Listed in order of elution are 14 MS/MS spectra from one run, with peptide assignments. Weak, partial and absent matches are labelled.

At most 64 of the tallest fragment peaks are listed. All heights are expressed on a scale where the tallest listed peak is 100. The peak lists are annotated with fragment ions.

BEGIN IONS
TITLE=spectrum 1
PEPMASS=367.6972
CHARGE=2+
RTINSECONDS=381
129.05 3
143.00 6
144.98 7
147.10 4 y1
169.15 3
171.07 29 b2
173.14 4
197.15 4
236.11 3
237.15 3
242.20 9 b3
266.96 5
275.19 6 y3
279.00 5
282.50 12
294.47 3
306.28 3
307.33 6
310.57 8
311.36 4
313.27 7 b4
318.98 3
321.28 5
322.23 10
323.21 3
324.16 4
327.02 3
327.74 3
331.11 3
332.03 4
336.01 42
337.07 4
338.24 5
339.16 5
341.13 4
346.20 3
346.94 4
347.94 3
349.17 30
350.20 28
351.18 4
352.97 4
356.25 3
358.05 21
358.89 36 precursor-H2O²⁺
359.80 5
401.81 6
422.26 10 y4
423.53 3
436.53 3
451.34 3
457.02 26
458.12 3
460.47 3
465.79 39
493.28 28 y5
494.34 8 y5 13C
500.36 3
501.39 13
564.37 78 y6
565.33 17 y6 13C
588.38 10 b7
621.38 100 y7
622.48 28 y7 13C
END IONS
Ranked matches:
1. LGAAM[Oxidation]GAK (90%)
Elemental formula: C30H55N9O10S
Intensity explained: 49%

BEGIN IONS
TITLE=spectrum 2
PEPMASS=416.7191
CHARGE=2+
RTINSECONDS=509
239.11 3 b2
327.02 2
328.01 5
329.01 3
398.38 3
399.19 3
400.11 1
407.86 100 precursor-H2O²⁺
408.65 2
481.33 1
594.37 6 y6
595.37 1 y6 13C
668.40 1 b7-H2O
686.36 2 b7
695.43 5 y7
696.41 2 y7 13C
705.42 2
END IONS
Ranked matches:
1. HTIGGGYK (90%)
Elemental formula: C37H57N11O11
Intensity explained: 85%

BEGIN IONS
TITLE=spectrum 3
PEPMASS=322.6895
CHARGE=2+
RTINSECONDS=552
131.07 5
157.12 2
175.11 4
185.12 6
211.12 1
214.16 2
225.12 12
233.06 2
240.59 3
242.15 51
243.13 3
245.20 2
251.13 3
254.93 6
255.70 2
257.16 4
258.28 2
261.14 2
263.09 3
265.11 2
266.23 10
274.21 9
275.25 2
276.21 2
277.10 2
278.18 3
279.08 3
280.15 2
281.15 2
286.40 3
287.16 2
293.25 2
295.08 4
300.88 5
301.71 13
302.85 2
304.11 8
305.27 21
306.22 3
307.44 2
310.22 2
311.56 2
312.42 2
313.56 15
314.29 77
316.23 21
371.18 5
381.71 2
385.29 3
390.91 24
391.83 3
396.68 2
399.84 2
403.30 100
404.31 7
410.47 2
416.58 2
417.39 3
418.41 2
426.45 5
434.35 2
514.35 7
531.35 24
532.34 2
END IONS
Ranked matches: unassigned

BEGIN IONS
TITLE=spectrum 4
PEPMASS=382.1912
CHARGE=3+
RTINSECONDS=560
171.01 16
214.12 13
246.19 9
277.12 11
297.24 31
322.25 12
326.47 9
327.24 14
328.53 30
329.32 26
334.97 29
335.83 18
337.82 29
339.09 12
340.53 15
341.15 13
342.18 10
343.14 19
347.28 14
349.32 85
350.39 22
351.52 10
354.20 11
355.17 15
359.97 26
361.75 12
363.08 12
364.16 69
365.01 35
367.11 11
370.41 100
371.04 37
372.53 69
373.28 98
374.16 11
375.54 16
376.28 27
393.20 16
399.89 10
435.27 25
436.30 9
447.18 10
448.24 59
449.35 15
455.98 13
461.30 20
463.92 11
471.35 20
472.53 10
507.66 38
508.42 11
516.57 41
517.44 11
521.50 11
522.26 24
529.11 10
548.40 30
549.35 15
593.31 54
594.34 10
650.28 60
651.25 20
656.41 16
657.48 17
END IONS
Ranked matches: no confident match

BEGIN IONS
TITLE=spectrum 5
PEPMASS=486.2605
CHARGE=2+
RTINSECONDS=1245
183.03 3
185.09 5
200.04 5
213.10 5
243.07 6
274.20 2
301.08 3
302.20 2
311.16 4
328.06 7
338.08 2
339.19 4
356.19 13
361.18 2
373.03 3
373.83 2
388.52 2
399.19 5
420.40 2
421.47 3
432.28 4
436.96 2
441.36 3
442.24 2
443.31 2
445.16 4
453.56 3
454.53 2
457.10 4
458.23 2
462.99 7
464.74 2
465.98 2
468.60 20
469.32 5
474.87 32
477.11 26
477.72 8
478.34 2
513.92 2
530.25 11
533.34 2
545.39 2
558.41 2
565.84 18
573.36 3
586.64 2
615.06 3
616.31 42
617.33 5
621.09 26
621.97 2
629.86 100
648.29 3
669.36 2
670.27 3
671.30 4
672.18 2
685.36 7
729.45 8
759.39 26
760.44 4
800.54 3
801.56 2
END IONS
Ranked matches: none found

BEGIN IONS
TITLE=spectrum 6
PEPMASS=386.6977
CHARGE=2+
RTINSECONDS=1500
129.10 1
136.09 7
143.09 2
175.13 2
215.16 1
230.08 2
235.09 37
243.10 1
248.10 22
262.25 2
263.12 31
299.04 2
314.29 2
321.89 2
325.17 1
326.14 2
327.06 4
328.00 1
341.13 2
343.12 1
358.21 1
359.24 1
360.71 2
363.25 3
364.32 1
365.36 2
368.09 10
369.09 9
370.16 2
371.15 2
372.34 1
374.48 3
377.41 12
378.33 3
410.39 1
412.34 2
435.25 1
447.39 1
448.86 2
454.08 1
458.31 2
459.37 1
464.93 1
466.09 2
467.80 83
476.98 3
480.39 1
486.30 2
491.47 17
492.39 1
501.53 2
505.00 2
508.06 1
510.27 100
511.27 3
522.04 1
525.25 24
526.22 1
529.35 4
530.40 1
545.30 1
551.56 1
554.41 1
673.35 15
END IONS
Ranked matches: no reliable match

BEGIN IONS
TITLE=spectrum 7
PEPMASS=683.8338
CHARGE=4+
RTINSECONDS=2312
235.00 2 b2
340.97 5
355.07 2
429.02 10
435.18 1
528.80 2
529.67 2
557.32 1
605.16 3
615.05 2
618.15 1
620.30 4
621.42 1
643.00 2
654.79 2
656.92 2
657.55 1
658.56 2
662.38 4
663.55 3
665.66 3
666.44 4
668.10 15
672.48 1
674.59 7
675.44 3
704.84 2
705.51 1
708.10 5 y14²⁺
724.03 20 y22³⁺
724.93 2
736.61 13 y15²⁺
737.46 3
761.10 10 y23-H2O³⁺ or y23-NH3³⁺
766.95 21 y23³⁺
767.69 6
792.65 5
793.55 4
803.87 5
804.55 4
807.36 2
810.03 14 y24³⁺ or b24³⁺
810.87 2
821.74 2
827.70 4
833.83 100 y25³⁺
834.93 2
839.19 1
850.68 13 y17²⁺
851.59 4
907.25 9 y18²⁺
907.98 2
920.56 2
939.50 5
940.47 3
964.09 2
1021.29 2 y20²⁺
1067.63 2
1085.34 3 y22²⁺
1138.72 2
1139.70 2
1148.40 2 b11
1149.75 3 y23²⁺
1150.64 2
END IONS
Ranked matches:
1. SM[Oxidation]AEEGADIIDIGGESSRPGSRPVSAK (99%)
Elemental formula: C111H186N34O44S
Intensity explained: 58%

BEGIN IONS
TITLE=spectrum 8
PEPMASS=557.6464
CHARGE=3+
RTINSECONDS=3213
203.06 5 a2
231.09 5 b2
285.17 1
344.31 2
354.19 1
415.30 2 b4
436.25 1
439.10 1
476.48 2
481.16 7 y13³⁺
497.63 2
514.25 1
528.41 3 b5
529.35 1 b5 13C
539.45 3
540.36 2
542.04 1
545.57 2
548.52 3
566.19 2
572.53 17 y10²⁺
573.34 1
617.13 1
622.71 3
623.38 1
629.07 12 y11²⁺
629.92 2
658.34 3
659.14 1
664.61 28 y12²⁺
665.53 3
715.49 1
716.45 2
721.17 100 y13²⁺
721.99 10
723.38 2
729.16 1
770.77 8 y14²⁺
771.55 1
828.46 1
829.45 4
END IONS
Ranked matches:
1. MVIAIPSGITEVERR (90%)
Elemental formula: C72H127N21O22S
Intensity explained: 76%

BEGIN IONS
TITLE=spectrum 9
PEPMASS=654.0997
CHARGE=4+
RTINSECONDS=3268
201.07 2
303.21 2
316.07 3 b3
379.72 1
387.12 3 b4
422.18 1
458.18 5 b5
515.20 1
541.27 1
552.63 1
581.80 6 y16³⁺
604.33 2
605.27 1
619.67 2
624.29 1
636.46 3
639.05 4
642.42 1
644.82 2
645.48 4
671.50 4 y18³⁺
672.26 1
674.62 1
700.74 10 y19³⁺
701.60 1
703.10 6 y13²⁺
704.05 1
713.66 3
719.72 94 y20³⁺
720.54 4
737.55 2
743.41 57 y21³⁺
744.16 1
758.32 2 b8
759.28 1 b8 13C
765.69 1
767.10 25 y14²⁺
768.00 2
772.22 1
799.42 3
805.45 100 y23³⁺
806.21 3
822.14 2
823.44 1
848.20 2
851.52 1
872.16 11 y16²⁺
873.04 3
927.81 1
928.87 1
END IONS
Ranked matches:
1. AEDAAGSRLPLQGTVLITVTDSDKR (98%)
Elemental formula: C110H189N33O40
Intensity explained: 83%

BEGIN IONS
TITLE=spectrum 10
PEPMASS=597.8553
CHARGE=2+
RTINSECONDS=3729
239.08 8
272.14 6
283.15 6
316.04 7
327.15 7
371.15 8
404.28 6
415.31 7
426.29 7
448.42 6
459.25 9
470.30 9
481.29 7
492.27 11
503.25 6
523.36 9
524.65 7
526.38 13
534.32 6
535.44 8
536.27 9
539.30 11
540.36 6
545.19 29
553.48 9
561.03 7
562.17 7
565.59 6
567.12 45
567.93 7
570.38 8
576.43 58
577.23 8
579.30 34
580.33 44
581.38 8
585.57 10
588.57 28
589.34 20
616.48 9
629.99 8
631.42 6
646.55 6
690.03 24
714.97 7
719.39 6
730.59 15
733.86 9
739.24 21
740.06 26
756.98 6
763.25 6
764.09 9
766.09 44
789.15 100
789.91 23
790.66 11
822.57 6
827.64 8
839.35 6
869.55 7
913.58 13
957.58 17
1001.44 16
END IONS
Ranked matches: no confident match

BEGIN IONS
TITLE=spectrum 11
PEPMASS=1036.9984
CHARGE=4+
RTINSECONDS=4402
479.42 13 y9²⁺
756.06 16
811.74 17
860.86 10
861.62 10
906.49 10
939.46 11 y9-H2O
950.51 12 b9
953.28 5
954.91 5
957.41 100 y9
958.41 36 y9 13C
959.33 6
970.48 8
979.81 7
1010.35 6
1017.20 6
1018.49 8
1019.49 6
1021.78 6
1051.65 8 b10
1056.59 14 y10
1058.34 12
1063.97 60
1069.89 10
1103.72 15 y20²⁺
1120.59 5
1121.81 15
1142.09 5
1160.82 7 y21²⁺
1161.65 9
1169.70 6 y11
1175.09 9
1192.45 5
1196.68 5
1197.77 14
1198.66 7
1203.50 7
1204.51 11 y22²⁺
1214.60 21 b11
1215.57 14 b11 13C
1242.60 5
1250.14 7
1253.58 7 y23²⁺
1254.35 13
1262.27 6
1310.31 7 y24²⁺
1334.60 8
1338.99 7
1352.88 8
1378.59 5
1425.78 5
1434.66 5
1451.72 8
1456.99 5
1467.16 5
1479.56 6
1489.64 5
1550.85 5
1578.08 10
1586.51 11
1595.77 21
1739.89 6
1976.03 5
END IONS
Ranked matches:
1. IQYSTDNGATYPNTIVSNLNNTGTYSWLVPDNPSQTAK (90%)
Elemental formula: C181H274N48O64
Intensity explained: 39%

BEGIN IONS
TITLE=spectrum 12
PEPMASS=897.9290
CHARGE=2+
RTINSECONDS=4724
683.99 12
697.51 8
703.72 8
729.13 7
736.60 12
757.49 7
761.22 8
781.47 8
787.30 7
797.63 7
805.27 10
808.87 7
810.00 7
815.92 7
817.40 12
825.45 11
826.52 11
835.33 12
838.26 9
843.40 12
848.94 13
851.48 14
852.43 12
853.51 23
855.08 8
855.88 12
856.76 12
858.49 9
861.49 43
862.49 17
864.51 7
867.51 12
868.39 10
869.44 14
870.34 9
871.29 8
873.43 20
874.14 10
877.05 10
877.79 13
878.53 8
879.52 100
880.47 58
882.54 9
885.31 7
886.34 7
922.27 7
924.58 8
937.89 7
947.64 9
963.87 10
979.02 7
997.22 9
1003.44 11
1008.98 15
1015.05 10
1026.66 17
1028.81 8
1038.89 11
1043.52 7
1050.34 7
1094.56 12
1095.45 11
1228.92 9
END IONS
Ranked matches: no peptide assigned

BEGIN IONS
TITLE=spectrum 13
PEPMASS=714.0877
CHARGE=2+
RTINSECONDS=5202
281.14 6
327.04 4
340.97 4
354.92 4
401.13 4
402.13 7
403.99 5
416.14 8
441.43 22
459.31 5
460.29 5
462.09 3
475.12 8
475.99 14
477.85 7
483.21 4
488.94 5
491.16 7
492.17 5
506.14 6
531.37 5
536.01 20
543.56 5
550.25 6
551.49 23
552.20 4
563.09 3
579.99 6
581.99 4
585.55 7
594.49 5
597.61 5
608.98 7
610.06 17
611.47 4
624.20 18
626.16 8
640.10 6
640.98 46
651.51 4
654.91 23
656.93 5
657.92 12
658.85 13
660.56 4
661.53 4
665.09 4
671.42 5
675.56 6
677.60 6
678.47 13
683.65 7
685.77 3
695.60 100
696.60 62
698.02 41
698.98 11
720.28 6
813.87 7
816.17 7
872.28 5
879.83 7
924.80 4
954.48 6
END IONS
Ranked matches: no confident match

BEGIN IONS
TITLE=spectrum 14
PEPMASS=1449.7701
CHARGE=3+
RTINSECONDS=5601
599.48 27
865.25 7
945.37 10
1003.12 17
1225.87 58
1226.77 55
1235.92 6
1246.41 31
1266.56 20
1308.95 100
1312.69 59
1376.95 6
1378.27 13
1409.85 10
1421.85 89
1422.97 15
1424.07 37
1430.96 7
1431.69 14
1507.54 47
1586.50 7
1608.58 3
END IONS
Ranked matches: no peptide assigned

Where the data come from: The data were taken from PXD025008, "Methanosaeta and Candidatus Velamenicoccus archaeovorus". Sample conditions: run type: fraction series; organism: Methanosaeta and Candidatus Velamenicoccus archaeovorus (enrichment culture); material: cells; medium: methanogenic medium with limonene as carbon source; extract: 10 000 S pellet (10kS cells); fraction: gel slice 01. Proteins were proteolysed with trypsin. MS instrument: LTQ Orbitrap Velos | fragmentation: CID. MS2 resolution: low (0.5 m/z tolerance).